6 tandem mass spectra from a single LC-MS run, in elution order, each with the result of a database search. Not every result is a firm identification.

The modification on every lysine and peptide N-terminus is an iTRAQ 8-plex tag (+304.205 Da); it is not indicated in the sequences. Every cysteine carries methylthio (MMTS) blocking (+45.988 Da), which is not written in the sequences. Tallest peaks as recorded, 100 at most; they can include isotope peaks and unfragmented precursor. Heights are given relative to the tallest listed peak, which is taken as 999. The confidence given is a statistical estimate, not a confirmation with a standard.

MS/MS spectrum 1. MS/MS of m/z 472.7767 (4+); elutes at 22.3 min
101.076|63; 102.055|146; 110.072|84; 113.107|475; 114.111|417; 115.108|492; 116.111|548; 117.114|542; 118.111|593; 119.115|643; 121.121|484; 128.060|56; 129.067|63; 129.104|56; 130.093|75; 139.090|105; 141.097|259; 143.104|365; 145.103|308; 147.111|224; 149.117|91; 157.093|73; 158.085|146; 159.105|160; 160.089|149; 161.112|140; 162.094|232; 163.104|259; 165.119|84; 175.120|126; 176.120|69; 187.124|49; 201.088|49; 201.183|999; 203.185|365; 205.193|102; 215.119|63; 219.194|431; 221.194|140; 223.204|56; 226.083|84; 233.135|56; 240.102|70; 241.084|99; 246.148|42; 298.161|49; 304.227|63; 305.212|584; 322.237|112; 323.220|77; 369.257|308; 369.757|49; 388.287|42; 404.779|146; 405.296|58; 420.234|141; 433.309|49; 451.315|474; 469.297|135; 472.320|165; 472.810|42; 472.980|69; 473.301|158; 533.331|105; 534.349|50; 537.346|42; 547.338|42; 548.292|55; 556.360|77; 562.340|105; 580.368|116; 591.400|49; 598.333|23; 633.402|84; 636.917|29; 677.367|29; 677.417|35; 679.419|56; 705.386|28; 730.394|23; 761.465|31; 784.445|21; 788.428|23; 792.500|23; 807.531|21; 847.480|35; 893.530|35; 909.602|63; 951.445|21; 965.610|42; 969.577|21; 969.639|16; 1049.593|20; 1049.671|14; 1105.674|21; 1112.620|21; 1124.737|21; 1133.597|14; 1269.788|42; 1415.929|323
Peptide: KAEQENEK [85%]; else another sequence or form [15%]
Bonds covered: 6 of 7 | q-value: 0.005
Fragment assignments:
451.315: y1 +K
580.368: y2 +E
369.257: b1^2 +K
404.779: b2^2 +A
469.297: b3^2 +E
533.331: b4^2 +Q
433.309: y1-H2O
562.340: y2-H2O
677.367: y3-NH3
1133.597: y7-H2O
909.602: a3
102.055: immonium E
305.212: intact tag
113.107: reporter
114.111: reporter
115.108: reporter
116.111: reporter
117.114: reporter
118.111: reporter
119.115: reporter
121.121: reporter
369.757: b1^2 13C

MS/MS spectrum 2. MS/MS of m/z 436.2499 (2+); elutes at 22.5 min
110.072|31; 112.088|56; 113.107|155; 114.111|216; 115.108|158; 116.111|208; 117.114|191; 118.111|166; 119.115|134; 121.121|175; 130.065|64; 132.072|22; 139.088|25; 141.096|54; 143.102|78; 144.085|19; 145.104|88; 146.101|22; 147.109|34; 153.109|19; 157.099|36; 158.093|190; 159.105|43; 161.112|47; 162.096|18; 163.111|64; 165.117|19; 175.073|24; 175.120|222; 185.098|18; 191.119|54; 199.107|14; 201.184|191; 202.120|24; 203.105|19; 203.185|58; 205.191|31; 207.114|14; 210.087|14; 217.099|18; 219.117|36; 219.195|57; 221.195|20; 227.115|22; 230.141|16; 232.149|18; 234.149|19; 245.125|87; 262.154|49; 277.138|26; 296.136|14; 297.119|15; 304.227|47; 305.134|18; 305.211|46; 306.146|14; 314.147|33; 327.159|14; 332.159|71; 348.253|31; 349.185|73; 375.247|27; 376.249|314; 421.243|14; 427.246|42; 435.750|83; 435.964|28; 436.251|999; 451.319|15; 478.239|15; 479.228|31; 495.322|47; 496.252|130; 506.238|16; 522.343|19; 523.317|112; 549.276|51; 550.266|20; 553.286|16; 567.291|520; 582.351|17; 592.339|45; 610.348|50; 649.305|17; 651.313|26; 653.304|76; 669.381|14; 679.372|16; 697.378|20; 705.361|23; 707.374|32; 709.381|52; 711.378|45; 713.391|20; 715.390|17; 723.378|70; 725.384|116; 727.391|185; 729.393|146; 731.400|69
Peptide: unidentified

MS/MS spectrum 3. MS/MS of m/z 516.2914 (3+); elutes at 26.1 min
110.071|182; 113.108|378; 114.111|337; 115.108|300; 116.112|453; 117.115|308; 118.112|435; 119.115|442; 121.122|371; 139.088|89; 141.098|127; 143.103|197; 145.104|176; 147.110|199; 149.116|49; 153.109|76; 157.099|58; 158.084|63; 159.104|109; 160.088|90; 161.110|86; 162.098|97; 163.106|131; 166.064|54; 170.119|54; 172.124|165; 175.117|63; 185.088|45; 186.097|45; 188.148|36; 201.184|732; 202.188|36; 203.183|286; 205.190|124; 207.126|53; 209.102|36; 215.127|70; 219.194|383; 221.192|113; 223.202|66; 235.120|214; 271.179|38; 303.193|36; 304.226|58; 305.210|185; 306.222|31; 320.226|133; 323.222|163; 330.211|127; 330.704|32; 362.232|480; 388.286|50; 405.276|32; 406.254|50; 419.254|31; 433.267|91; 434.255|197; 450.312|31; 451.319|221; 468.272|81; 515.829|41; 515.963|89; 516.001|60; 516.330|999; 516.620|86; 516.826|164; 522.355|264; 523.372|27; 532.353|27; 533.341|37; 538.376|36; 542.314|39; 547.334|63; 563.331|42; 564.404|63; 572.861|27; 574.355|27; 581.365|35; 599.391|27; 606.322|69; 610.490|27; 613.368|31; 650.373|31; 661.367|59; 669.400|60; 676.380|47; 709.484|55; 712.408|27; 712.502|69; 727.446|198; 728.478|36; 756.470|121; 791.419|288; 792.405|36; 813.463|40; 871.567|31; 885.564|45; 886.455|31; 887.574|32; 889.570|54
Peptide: ELEDPHAK [90%]
Bonds covered: 7 of 7 | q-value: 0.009
Fragment assignments:
451.319: y1 +K
522.355: y2 +A
330.211: y3^2 +H
756.470: y4 +P
434.255: b1 +E
547.334: b2 +L
676.380: b3 +E
791.419: b4 +D
406.254: a1
110.071: immonium H
113.108: reporter
114.111: reporter
115.108: reporter
116.112: reporter
117.115: reporter
118.112: reporter
119.115: reporter
121.122: reporter

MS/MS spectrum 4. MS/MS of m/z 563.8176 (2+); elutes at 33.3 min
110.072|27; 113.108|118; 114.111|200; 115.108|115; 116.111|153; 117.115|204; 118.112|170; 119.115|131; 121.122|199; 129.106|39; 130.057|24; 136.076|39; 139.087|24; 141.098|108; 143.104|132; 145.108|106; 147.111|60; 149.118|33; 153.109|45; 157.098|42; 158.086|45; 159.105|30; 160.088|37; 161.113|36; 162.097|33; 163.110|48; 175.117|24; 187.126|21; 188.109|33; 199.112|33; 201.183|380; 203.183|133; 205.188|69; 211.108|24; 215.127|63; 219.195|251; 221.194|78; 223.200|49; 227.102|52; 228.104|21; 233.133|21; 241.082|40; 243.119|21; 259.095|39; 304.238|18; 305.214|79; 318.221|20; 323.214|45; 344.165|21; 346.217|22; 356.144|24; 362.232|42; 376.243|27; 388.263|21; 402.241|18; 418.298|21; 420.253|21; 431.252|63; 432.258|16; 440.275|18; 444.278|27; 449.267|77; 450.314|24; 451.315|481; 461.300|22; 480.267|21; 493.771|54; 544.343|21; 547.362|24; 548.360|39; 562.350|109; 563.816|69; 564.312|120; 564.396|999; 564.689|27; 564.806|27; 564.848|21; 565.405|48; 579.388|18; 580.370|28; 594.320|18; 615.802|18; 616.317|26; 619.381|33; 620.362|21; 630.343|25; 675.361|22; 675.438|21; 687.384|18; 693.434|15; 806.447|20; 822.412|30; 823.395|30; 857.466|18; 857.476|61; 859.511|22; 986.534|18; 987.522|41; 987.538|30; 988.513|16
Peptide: not identified

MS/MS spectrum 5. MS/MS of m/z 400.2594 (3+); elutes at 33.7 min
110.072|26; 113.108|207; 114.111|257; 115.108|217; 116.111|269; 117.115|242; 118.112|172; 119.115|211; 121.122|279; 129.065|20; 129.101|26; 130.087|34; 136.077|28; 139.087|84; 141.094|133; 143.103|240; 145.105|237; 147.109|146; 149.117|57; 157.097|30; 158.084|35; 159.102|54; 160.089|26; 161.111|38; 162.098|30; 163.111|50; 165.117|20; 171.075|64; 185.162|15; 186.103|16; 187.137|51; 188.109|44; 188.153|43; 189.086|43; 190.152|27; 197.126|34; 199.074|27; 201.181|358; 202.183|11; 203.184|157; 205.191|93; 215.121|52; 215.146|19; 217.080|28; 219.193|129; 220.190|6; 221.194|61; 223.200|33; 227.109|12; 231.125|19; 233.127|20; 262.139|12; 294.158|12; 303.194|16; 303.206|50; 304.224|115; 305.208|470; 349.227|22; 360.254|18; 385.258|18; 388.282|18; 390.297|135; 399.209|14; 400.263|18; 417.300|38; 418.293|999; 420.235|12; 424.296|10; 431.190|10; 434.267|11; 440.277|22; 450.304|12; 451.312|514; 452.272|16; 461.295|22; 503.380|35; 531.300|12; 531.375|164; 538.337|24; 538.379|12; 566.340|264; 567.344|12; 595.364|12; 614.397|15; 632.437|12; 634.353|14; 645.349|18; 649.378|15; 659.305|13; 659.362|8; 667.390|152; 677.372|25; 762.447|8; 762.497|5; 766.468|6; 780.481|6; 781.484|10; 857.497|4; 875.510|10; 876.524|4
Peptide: unknown

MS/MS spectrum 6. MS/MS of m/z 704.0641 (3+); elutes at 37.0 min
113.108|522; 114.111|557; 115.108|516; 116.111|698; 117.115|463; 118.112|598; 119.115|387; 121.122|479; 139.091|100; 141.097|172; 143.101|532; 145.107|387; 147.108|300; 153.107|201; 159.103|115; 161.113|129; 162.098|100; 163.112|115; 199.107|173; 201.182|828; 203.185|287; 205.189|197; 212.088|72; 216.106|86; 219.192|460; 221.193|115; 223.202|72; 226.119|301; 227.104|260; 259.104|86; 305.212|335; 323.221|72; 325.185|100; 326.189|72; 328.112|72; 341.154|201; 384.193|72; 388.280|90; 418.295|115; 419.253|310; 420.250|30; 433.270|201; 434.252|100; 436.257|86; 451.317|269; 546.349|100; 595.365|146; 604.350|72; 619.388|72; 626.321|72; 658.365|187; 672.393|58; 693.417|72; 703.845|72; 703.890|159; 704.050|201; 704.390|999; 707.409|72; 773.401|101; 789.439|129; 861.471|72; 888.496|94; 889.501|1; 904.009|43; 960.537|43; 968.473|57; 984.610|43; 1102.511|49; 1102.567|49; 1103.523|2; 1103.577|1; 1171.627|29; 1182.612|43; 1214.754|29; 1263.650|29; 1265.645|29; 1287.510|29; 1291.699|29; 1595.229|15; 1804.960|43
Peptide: unassigned

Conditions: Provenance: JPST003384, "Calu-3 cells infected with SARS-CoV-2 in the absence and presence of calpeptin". Origin (species): Homo sapiens. Experimental condition: strain: Calu-3; material: cells. enzyme=trypsin. Acquisition was done on TripleTOF 5600.